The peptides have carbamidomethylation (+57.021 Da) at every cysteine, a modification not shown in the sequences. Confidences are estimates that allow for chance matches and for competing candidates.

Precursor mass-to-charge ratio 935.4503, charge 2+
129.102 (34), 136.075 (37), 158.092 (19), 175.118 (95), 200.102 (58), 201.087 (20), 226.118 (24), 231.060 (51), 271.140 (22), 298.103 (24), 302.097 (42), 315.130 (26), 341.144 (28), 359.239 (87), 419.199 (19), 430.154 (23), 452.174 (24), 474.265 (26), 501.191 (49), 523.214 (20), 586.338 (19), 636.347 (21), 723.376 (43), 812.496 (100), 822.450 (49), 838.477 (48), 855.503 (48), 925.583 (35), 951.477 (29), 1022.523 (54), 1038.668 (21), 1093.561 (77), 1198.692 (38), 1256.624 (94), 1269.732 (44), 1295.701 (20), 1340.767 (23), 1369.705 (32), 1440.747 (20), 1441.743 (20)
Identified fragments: 175.118 [y1]; 1256.624 [y11]; 1093.561 [y10]; 200.102 [int AQ]; 1022.523 [y9]; 231.060 [b2]; 822.450 [y7]; 501.191 [b5]; 723.376 [y6]; 302.097 [b3]; 136.075 [immonium Y]; 1369.705 [y12]; 315.130 [int DAQ]; 430.154 [b4]; 271.140 [int AQA]; 636.347 [y5]; 1441.743 [y13 isotope]; 1440.747 [y13]; 201.087 [int AE]; 158.092 [y1-NH3]; 419.199 [y3-NH3]
Candidate sequences: {"DDAQALYAAEVSSINFR": 0.99}
Calculated monoisotopic mass: 1868.8905 Da; Share of listed intensity explained: 56%; Observed mass: 1868.886 Da; Stretches of unproven order: A9-E10, S13-F16

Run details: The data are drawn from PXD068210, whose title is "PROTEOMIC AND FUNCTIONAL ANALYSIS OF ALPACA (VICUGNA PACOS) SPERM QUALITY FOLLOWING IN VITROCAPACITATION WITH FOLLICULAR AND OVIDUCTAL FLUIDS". The sample was sourced from Vicugna pacos. Conditions of this sample: material: follicular fluid; time: preovulatory (7-9 mm follicles). The protease here was trypsin. The fragmentation method was HCD, and the measurements were made on Q Exactive.